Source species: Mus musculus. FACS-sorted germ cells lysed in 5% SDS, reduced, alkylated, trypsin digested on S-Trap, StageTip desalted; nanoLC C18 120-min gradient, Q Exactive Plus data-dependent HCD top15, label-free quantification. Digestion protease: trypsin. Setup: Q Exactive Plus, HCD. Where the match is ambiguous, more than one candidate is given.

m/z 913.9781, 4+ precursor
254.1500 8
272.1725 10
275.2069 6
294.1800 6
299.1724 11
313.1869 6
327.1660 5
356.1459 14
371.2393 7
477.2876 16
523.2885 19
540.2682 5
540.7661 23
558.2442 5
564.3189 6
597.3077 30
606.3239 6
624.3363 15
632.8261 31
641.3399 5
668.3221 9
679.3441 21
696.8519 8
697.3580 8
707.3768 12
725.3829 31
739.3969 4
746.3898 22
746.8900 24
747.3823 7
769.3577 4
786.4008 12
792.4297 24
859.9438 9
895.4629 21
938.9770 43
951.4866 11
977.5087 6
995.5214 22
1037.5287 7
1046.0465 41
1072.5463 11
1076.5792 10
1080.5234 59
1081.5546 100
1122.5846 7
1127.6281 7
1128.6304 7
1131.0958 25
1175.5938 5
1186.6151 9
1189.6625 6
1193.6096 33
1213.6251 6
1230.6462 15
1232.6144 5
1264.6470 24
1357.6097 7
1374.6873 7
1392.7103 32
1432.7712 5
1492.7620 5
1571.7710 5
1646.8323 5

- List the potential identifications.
    [Gln->pyro-Glu]-QSKPVTTPEEIAQVATISANGDKDIGNIISDAMKK, 0.99

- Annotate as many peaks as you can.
  275.21 y2
299.17 a3
313.19 internal-SKP
327.17 b3
356.15 internal-PEE
477.29 y4
523.29 b5
540.27 internal-PEEIA
540.77 b10²⁺
597.31 b11²⁺
606.32 b6-H2O
624.34 b6
632.83 b12²⁺
668.32 internal-PEEIAQ
679.34 y6
696.85 b13²⁺
697.36 b13²⁺ M+1
707.38 b7-H2O
725.38 b7
746.39 b14²⁺
746.89 b14²⁺ M+1
792.43 y7
859.94 y16²⁺
895.46 y17²⁺
938.98 y18²⁺
951.49 b9
995.52 y19²⁺
1037.53 y20-NH3²⁺
1046.05 y20²⁺
1072.55 y21-H2O²⁺
1076.58 y10
1080.52 b10
1081.55 y21²⁺
1122.58 y22-NH3²⁺
1131.10 y22²⁺
1175.59 b11-H2O
1186.62 y23-NH3²⁺
1189.66 y11
1193.61 b11
1230.65 y24²⁺
1232.61 b24²⁺
1264.65 b12
1374.69 b27²⁺
1392.71 b13
1432.77 y13
1646.83 b16-NH3

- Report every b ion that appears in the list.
  b3, b5, b6, b7, b9, b10, b11, b12, b13, b14, b24 and b27.